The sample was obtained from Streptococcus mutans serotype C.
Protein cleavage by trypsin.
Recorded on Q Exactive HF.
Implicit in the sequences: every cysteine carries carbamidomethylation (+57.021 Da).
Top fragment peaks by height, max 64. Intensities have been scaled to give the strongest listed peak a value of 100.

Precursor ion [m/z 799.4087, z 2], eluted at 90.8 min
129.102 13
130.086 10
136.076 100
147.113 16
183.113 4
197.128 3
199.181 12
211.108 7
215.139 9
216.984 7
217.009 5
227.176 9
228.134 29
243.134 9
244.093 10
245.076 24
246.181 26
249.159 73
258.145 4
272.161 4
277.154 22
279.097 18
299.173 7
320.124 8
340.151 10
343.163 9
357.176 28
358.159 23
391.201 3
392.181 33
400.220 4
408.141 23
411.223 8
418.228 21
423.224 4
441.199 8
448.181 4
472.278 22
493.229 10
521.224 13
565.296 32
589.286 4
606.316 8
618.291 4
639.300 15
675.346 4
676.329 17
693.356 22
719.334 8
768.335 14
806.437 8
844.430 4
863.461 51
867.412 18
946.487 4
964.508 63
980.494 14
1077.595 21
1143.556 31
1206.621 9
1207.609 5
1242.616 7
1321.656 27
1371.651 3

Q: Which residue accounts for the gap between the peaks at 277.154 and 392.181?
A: The gap comes to 115.027. The residue that fits is aspartate (D), residue mass 115.027.

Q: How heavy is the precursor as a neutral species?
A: In daltons, 1596.803, from (m/z − 1.00728) × 2.

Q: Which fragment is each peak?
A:
- y1+ +K, 147.113
- y2+ +V, 246.181
- y4+ +GD, 418.228
- y5+ +F, 565.296
- y6+ +Q, 693.356
- y7+ +I, 806.437
- y8+ +G, 863.461
- y9+ +T, 964.508
- y10+ +L, 1077.595
- y12+ +DE, 1321.656
- b2+ +LY, 277.154
- b3+ +D, 392.181
- b4+ +E, 521.224
- y1-H2O+, 129.102
- y1-NH3+, 130.086
- y4-H2O+, 400.220
- y6-H2O+, 675.346
- y6-NH3+, 676.329
- y8-H2O++, 423.224
- y9-H2O+, 946.487
- a2+, 249.159
- a4+, 493.229
- int. LT-H2O, 197.128
- int. LT, 215.139
- int. EL, 243.134
- int. DE, 245.076
- int. LTG, 272.161
- int. YD, 279.097
- int. GIQ, 299.173
- int. FGD, 320.124
- int. DEL-H2O, 340.151
- int. DEL, 358.159
- int. YDE, 408.141
- int. QFGD, 448.181
- immonium Y, 136.076

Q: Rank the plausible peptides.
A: LYDELTGIQFGDVK [confident, 99%]
Looks chimeric with: LNEVYLVESEFEK, 2+, precursor 799.90. Ions: b2+ 228.134, b3+ 357.176, y5+ 639.300, y6+ 768.335, y7+ 867.412, y8+ 980.494, y9+ 1143.556, y10+ 1242.616